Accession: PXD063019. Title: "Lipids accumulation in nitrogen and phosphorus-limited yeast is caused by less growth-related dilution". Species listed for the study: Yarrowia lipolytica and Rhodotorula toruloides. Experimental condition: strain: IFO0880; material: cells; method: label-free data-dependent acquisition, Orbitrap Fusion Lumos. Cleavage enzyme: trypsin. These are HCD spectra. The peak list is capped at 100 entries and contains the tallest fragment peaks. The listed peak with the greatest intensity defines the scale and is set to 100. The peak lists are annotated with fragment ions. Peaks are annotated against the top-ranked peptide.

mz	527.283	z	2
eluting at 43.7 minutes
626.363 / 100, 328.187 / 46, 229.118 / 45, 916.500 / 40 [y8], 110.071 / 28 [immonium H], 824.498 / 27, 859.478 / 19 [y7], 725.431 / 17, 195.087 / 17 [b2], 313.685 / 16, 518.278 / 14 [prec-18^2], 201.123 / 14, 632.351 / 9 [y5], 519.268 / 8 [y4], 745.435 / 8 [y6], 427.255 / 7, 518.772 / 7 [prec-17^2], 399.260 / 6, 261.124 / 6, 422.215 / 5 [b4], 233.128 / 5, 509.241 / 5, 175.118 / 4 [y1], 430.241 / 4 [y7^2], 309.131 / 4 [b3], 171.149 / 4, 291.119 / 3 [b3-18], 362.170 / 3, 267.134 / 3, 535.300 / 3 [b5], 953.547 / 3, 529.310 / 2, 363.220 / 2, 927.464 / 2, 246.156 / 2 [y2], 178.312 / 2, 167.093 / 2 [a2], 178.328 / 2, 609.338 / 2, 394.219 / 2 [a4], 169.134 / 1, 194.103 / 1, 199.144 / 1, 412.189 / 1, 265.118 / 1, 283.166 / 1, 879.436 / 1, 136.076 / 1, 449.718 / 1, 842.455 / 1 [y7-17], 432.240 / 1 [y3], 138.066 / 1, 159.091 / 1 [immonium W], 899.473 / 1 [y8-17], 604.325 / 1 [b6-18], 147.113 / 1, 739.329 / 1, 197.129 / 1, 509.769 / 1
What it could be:
1) HGNLISWAR (confidence 0.99)
Modified residues: none
Elemental formula: C47H72N16O12
Monoisotopic mass: 1052.5516 Da
Matched intensity: 35%
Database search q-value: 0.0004
Protein match: Uracil-DNA glycosylase (UNG1, A0A061B9F8)
Protein positions: 213-221
Species: Rhodotorula toruloides
Likely also present: VEVVPVGPTR (2+), giving b2 229.118, b3 328.187, b4 427.255, y5 529.310, y6 626.363, y7 725.431, y8 824.498, y9 953.547